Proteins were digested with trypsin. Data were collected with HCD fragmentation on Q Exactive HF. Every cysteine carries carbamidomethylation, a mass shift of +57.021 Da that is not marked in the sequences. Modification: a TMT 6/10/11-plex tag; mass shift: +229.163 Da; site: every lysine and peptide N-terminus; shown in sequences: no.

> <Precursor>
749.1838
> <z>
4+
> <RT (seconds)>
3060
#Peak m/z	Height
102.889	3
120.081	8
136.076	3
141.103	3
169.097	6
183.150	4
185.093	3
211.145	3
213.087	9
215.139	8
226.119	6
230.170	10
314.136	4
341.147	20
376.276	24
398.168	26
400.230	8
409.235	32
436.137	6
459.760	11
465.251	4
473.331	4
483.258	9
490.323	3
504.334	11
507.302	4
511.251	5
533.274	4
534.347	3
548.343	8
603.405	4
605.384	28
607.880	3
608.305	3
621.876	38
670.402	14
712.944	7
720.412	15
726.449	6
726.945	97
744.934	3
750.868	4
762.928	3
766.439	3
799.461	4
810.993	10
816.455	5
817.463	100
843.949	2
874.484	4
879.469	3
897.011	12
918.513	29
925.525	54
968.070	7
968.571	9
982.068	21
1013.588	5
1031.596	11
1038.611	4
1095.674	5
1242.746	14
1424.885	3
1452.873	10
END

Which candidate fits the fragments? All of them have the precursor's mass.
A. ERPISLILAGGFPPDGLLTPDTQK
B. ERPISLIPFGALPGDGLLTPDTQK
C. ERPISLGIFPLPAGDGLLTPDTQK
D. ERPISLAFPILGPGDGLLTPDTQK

C fits best. b and y ion matches: 13 for A, 15 for B, 21 for C and 14 for D.

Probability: 99%
Matched peaks:
y5 817.463
b11²⁺ 726.945
b16²⁺ 925.525
b9²⁺ 621.876
y5²⁺ 409.235
y6 918.513
y3 605.384
int. PAGDG 398.168
y1 376.276
b17²⁺ 982.068
int. PAGD 341.147
y4 720.412
b9 1242.746
b10²⁺ 670.402
b15²⁺ 897.011
y2 504.334
y7 1031.596
y6²⁺ 459.760
b13²⁺ 810.993
b11 1452.873
whole tag 230.170
int. PD 213.087
immonium F 120.081
y5-H2O²⁺ 400.230
b8²⁺ 548.343
int. LT 215.139
int. PAG 226.119
int. PA 169.097
b8 1095.674
int. PAGDGL 511.251
y7-H2O 1013.588
int. PI-CO 183.150
b18²⁺ 1038.611
y5-H2O 799.461
int. TPD 314.136
a11 1424.885
parent-NH3⁴⁺ 744.934
int. PI 211.145
int. PD-CO 185.093
int. PA-CO 141.103